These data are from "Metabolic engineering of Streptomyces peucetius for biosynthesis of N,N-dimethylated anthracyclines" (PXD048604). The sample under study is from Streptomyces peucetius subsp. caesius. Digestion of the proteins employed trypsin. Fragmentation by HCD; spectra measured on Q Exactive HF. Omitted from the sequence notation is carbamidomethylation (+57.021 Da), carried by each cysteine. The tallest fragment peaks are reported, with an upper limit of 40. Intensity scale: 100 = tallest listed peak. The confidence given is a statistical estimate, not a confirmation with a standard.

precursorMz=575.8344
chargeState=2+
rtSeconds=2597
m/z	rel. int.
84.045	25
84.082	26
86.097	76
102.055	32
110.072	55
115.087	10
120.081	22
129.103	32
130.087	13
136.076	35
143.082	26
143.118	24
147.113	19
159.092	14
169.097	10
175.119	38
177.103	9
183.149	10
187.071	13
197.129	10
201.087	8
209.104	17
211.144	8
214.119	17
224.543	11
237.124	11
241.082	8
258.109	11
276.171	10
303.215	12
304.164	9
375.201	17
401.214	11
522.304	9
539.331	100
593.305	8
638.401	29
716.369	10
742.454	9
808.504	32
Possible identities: {"AAAEGLVPPLGR": "99%"}
Modified residues: none
Chemical formula: C51H87N15O15
Calculated monoisotopic mass: 1149.6506 Da
Precursor error: +3.2 ppm
Matched intensity: 48%
Bond coverage: 6 of 11
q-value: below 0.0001
Order not shown by the fragments: G5-L6, P8-G11
Labelled peaks: 539.331 y5; 86.097 immonium L/I; 175.119 y1; 808.504 y8; 102.055 immonium E; 638.401 y6; 143.082 b2; 84.045 immonium E-H2O; 214.119 b3; 258.109 int AEG; 115.087 a2; 522.304 y5-NH3